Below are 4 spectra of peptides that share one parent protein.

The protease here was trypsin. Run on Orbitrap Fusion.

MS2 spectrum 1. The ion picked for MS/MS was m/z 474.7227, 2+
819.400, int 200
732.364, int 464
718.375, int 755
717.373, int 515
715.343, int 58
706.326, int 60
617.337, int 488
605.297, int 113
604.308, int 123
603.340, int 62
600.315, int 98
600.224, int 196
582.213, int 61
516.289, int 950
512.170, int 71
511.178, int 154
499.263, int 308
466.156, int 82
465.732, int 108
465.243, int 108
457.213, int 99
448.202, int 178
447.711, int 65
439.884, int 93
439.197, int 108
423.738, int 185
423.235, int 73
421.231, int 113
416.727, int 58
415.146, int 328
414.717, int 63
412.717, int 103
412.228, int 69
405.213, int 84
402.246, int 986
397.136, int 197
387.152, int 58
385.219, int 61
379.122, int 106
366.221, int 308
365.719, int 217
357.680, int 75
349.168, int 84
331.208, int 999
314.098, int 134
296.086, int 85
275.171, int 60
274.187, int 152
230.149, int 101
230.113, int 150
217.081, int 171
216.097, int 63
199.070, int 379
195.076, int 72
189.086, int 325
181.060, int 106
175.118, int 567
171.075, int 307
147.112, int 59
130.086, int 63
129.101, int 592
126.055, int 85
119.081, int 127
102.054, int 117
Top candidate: ESDTNAGVR
Estimated confidence: confident, 99%
Peak labels:
  102.05 a(1)
  175.12 y(1)
  189.09 a(2)
  199.07 b(2)-H2O
  216.10 int. TN
  217.08 b(2)
  274.19 y(2)
  314.10 b(3)-H2O
  331.21 y(3)
  357.68 y(7)-H2O++
  385.22 y(4)-NH3
  402.25 y(4)
  415.15 b(4)-H2O
  499.26 y(5)-NH3
  516.29 y(5)
  600.22 b(6)-H2O
  600.32 y(6)-NH3
  617.34 y(6)
  715.34 y(7)-NH3
  732.36 y(7)
  819.40 y(8)

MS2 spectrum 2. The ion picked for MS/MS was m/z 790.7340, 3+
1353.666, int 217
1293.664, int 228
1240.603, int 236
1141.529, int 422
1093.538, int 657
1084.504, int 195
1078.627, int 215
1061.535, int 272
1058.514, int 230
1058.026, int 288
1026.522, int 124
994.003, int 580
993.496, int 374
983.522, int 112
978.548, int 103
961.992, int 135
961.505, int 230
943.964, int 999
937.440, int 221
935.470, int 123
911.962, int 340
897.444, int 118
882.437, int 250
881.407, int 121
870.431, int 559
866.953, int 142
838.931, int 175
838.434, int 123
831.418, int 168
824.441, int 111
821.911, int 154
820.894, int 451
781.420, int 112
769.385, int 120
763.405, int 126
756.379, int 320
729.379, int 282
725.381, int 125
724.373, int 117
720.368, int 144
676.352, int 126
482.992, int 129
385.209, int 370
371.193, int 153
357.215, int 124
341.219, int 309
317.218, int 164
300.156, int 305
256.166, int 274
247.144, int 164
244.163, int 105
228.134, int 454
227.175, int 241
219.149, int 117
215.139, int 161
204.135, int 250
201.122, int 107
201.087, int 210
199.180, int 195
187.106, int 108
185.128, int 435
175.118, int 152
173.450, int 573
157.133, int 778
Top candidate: AIAEVFVEAM(+15.99)GEEGKYAELLGK
Estimated confidence: confident, 99%
Peak labels:
  157.13 a(2)
  185.13 b(2)
  187.11 y(2)-NH3
  204.14 y(2)
  256.17 b(3)
  300.16 int. AEV
  317.22 y(3)
  357.22 a(4)
  385.21 b(4)
  724.37 y(14)-CH4SO++
  756.38 y(14)++
  820.89 y(15)++
  838.43 y(16)-CH4SO++
  838.93 y(16)-CH4SO++ isotope
  870.43 y(16)++
  911.96 y(17)-CH4SO++
  943.96 y(17)++
  961.51 y(18)-CH4SO++
  993.50 y(18)++
  994.00 y(18)++ isotope
  1058.03 y(19)++
  1061.54 y(20)-CH4SO++
  1093.54 y(20)++
  1293.66 y(12)

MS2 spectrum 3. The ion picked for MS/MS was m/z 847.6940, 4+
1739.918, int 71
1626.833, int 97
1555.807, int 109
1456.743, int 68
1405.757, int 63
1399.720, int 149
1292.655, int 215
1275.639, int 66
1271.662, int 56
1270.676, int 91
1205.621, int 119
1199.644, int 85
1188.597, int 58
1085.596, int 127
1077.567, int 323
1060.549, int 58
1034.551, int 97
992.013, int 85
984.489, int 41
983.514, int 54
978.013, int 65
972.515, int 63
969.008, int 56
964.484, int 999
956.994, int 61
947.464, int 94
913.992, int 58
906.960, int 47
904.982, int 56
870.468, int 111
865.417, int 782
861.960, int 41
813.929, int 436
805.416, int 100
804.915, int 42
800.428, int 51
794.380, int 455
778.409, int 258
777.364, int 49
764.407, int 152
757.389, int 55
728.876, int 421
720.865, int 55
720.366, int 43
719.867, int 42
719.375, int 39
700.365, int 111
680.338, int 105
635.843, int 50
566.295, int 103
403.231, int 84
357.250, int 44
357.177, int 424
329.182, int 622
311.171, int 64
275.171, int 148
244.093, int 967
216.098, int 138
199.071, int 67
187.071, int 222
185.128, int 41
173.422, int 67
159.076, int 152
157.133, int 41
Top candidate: DAGIPTFLIDREINAEGVAISQIVANNYQGAK
Estimated confidence: confident, 99%
Peak labels:
  157.13 int. AI-CO
  159.08 a(2)
  185.13 int. AI
  187.07 b(2)
  216.10 a(3)
  244.09 b(3)
  275.17 y(3)
  329.18 a(4)
  357.18 b(4)
  403.23 y(4)
  566.30 y(5)
  680.34 y(6)
  778.41 b(14)++
  794.38 y(7)
  804.92 b(15)-H2O++
  805.42 b(15)-NH3++
  813.93 b(15)++
  865.42 y(8)
  906.96 b(17)++
  947.46 y(9)-NH3
  964.48 y(9)
  992.01 b(19)++
  1060.55 y(10)-NH3
  1077.57 y(10)
  1188.60 y(11)-NH3
  1199.64 b(11)
  1205.62 y(11)
  1275.64 y(12)-NH3
  1292.66 y(12)
  1555.81 b(14)

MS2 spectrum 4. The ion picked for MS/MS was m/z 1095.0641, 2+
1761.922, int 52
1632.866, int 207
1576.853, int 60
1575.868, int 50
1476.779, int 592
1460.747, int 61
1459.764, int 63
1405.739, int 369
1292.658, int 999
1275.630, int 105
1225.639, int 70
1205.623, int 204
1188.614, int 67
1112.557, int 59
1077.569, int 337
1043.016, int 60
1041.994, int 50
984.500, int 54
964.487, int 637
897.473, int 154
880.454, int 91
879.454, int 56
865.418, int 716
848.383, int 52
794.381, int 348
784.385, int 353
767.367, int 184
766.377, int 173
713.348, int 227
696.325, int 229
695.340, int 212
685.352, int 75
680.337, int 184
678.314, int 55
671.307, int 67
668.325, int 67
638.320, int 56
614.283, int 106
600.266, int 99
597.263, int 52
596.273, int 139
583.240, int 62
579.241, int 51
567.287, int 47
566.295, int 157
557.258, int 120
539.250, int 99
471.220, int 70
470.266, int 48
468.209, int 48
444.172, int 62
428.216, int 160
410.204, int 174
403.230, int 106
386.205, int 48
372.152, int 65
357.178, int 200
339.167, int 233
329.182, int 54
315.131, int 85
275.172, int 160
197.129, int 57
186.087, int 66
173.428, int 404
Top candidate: EINAEGVAISQIVANNYQGAK
Estimated confidence: confident, 99%
Peak labels:
  186.09 int. NA
  275.17 y(3)
  315.13 int. NAE
  329.18 a(3)
  339.17 b(3)-H2O
  357.18 b(3)
  372.15 int. NAEG
  386.21 y(4)-NH3
  403.23 y(4)
  410.20 b(4)-H2O
  428.22 b(4)
  539.25 b(5)-H2O
  557.26 b(5)
  566.30 y(5)
  596.27 b(6)-H2O
  614.28 b(6)
  638.32 y(12)-NH3++
  680.34 y(6)
  685.35 a(7)
  695.34 b(7)-H2O
  696.33 b(7)-NH3
  713.35 b(7)
  766.38 b(8)-H2O
  767.37 b(8)-NH3
  784.39 b(8)
  794.38 y(7)
  848.38 y(8)-NH3
  865.42 y(8)
  879.45 b(9)-H2O
  897.47 b(9)
  964.49 y(9)
  984.50 b(10)
  1077.57 y(10)
  1112.56 b(11)
  1188.61 y(11)-NH3
  1205.62 y(11)
  1225.64 b(12)
  1275.63 y(12)-NH3
  1292.66 y(12)
  1405.74 y(13)
  1459.76 y(14)-NH3
  1476.78 y(14)
  1632.87 y(16)
  1761.92 y(17)

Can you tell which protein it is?
D-ribose ABC transporter substrate-binding protein (WMQ36_02005, A0ABV1D021, Enterocloster hominis).

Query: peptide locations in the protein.
DAGIPTFLIDREINAEGVAISQIVANNYQGAK (153-184), EINAEGVAISQIVANNYQGAK (164-184), AIAEVFVEAMGEEGKYAELLGK (185-206), ESDTNAGVR (207-215).

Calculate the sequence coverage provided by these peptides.
Sequence coverage is 18% (63 of 360 residues).